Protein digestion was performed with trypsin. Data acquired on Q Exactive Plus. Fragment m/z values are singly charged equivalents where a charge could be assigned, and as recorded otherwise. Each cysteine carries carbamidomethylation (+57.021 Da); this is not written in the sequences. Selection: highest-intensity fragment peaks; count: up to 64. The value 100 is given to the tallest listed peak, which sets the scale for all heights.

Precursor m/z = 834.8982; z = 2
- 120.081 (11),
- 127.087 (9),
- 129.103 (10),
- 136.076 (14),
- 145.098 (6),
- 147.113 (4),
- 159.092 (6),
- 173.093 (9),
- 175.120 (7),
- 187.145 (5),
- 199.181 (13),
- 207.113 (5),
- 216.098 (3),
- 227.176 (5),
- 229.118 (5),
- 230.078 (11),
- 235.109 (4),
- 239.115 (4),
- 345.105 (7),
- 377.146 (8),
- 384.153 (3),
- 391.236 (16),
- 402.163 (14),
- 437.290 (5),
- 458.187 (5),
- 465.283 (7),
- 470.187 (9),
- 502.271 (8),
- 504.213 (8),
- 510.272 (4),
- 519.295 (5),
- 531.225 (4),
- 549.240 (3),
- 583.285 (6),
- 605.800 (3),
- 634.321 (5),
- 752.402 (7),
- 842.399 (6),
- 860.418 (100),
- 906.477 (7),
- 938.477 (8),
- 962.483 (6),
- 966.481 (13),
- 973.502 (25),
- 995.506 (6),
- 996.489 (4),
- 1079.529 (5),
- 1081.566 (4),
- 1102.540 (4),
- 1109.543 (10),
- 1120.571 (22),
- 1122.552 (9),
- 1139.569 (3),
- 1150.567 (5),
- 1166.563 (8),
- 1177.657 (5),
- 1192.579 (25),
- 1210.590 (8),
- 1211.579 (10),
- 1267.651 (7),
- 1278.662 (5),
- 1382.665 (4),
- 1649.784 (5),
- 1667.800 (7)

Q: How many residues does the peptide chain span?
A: Length: 14 residues.

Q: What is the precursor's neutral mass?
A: 1667.782 Da, calculated as (m/z − 1.00728) × 2.

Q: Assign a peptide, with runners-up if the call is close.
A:
1. TANDFFIPEDQPFK	0.99

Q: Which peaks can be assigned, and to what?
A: y7 (860.418), y8 (973.502), y9 (1120.571), y3 (391.236), b4 (402.163), int. ND (230.078), F immonium (120.081), y1-H2O (129.103), int. PEDQ (470.187), b2 (173.093), int. NDF (377.146), y4-NH3 (502.271), y10 (1267.651), a2 (145.098), y7-H2O (842.399), y4 (519.295), y5 (634.321), y1 (147.113), y11 (1382.665), b5-H2O (531.225), b4-H2O (384.153)

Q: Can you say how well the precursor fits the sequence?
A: By calculation the m/z is 834.8988, which means an error of -0.8 ppm.

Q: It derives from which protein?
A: CDP-diacylglycerol--serine O-phosphatidyltransferase (TUM16652_45140, A0ABD0C075), residues 303 to 316 (not unique: other genes encoding it, 8).

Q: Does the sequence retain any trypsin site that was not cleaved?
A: There are none.

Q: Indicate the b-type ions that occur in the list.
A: b2 and b4.